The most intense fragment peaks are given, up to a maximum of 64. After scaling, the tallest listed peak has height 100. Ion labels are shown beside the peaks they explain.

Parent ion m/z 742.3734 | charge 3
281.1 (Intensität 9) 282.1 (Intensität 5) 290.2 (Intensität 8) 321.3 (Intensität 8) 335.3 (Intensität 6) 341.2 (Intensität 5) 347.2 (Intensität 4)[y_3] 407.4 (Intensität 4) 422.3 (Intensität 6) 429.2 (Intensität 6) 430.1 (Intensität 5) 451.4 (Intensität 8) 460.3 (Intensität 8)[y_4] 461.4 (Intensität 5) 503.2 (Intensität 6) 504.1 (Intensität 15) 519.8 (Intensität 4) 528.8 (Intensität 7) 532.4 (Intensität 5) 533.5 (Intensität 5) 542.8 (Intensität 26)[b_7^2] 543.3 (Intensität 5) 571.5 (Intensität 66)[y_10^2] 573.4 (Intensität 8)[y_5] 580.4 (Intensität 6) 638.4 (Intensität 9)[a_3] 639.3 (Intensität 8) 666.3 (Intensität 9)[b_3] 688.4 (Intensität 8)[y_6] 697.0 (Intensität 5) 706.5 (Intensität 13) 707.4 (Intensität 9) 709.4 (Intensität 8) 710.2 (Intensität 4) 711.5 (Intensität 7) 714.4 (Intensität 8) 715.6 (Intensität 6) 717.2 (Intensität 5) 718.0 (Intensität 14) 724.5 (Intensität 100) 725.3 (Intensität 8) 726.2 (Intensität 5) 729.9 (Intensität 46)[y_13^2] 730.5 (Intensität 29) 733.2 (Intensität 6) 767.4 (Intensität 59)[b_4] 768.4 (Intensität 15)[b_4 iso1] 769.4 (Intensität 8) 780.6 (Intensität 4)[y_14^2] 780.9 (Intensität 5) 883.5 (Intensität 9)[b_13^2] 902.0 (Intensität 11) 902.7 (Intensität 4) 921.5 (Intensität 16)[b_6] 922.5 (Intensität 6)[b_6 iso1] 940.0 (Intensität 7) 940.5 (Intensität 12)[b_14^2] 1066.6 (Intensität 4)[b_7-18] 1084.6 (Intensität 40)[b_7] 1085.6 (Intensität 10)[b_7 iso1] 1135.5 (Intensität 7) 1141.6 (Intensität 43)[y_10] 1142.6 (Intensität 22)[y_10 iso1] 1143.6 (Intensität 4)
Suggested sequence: (tmtpro)-ETMTPGYPQDLDIIDGR, probability 0.99
Molecular formula: C90[13C]7H154N22[15N]2O33S; Precursor mass error: -1.0 ppm; Bond coverage: 8 of 16; From protein: Tensin-3 (TNS3, Q68CZ2); Neutral mass: 2224.098 Da; Residues the ladder does not order: E1-M3, P5-G6, P8-L11, D15-R17

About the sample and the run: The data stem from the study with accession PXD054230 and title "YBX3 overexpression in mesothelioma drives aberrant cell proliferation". This one is from Homo sapiens. Experimental condition: material: cultured cells; extract: OOPS interface (RNA-bound proteins); mixed conditions: mesothelioma patient-derived cell lines 7T, 8T, 13T and healthy primary control cells. Digestion of the proteins employed trypsin. Instrument: Orbitrap Fusion Lumos, CID. The fragment scans are low resolution (about ±0.5 m/z).